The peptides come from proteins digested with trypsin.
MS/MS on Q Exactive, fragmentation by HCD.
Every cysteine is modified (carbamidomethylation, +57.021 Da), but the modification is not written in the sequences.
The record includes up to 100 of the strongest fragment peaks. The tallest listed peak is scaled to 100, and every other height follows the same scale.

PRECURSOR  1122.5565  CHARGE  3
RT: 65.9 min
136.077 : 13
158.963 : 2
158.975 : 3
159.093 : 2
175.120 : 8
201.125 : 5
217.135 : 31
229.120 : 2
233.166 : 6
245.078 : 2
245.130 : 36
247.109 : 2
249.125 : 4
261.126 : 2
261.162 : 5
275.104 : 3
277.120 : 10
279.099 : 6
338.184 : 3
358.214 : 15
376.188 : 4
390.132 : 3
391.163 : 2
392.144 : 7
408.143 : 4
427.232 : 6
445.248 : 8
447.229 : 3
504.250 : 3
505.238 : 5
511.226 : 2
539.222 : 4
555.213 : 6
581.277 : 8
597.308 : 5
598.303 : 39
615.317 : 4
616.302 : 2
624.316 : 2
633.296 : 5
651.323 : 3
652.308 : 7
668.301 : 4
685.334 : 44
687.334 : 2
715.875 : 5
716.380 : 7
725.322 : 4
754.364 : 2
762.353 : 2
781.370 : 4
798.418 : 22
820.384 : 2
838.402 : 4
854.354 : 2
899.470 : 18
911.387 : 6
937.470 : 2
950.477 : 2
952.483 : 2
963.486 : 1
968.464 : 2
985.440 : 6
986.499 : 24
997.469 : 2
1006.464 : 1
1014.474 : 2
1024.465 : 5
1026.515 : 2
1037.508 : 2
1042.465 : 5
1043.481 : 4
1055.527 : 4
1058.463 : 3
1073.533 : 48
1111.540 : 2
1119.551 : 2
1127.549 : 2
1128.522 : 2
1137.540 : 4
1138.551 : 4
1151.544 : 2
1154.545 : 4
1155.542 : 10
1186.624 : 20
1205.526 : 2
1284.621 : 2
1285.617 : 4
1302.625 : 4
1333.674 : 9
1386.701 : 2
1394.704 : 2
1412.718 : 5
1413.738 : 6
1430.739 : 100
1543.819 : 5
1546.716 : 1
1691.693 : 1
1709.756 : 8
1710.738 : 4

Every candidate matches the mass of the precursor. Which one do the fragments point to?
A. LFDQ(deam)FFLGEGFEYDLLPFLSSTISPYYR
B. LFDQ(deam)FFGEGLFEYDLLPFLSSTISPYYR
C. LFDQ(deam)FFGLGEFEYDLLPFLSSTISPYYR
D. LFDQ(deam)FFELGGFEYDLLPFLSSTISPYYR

Choice B (LFDQ(deam)FFGEGLFEYDLLPFLSSTISPYYR).

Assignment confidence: 90%
Identified fragments: 175.120 -> y1, 338.184 -> y2, 598.303 -> y4, 685.334 -> y5, 798.418 -> y6, 899.470 -> y7, 986.499 -> y8, 1073.533 -> y9, 1186.624 -> y10, 1333.674 -> y11, 1430.739 -> y12, 715.875 -> y12^2, 1543.819 -> y13, 261.162 -> b2, 376.188 -> b3, 505.238 -> b4, 652.308 -> b5, 985.440 -> b8, 1042.465 -> b9, 1155.542 -> b10, 1302.625 -> b11, 1709.756 -> b14, 581.277 -> y4-17, 668.301 -> y5-17, 1055.527 -> y9-18, 1412.718 -> y12-18, 781.370 -> b6-18, 1137.540 -> b10-18, 1284.621 -> b11-18, 233.166 -> a2, 1127.549 -> a10, 201.125 -> int. LS, 217.135 -> int. PF-28, 229.120 -> int. DL, 245.078 -> int. DQ(deam), 245.130 -> int. PF, 249.125 -> int. Q(deam)F-28, 261.126 -> int. PY, 277.120 -> int. Q(deam)F, 279.099 -> int. YD, 358.214 -> int. LPF, 390.132 -> int. EYD-18, 391.163 -> int. FGEG, 408.143 -> int. EYD, 445.248 -> int. PFLS, 447.229 -> int. EGLF, 511.226 -> int. SPYY, 555.213 -> int. FEYD, 136.077 -> immonium Y, 716.380 -> y12^2 isotope, 1138.551 -> b10-18 isotope